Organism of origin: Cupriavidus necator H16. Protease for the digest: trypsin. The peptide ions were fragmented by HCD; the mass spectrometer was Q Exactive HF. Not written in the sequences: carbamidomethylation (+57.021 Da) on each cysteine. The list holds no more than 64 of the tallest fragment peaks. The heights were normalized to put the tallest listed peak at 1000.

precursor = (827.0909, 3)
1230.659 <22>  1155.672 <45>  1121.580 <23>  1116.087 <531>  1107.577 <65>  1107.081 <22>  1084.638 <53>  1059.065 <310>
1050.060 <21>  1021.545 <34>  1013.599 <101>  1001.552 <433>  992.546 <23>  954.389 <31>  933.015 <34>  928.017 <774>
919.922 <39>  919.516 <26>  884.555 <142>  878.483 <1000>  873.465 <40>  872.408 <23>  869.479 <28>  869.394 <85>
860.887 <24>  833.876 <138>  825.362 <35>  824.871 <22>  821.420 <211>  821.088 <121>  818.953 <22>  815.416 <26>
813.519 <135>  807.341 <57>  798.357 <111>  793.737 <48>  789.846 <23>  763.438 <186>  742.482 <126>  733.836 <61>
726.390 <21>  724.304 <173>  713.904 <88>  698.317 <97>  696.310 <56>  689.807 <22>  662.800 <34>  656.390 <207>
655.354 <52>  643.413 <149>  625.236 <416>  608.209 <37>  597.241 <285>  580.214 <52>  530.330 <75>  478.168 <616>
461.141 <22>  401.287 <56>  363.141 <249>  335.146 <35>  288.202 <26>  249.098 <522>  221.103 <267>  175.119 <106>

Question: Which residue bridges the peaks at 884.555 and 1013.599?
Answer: The residue mass of glutamate (E) is 129.043, which matches the gap of 129.044.

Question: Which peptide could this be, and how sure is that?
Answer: [-17.0265]-QHNDFVTEVDRAAEAAVIEILR
Estimated confidence: confident, 99%

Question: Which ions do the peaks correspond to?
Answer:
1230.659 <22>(n/a)  1155.672 <45>(y(11))  1121.580 <23>(n/a)  1116.087 <531>(y(20)^2+)  1107.577 <65>(y(20)-NH3^2+)  1107.081 <22>(y(20)-H2O^2+)  1084.638 <53>(y(10))  1059.065 <310>(y(19)^2+)
1050.060 <21>(y(19)-H2O^2+)  1021.545 <34>(n/a)  1013.599 <101>(y(9))  1001.552 <433>(y(18)^2+)  992.546 <23>(y(18)-H2O^2+)  954.389 <31>(b(8))  933.015 <34>(n/a)  928.017 <774>(y(17)^2+)
919.922 <39>(n/a)  919.516 <26>(n/a)  884.555 <142>(y(8))  878.483 <1000>(y(16)^2+)  873.465 <40>(n/a)  872.408 <23>(n/a)  869.479 <28>(y(16)-H2O^2+)  869.394 <85>(b(16)^2+)
860.887 <24>(b(16)-NH3^2+)  833.876 <138>(b(15)^2+)  825.362 <35>(n/a)  824.871 <22>(b(15)-H2O^2+)  821.420 <211>(precursor-NH3^3+)  821.088 <121>(precursor-H2O^3+)  818.953 <22>(y(15)-H2O^2+)  815.416 <26>(n/a)
813.519 <135>(y(7))  807.341 <57>(b(7)-H2O)  798.357 <111>(b(14)^2+)  793.737 <48>(n/a)  789.846 <23>(b(14)-NH3^2+)  763.438 <186>(y(14)^2+)  742.482 <126>(y(6))  733.836 <61>(b(13)^2+)
726.390 <21>(n/a)  724.304 <173>(b(6))  713.904 <88>(y(13)^2+)  698.317 <97>(b(12)^2+)  696.310 <56>(a(6))  689.807 <22>(b(12)-NH3^2+)  662.800 <34>(b(11)^2+)  656.390 <207>(y(12)^2+)
655.354 <52>(n/a)  643.413 <149>(y(5))  625.236 <416>(b(5))  608.209 <37>(b(5)-NH3)  597.241 <285>(a(5))  580.214 <52>(n/a)  530.330 <75>(y(4))  478.168 <616>(b(4))
461.141 <22>(b(4)-NH3)  401.287 <56>(y(3))  363.141 <249>(b(3))  335.146 <35>(a(3))  288.202 <26>(y(2))  249.098 <522>(b(2))  221.103 <267>(a(2))  175.119 <106>(y(1))

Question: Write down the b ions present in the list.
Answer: b2, b3, b4, b5, b6, b8, b11, b12, b13, b14, b15 and b16.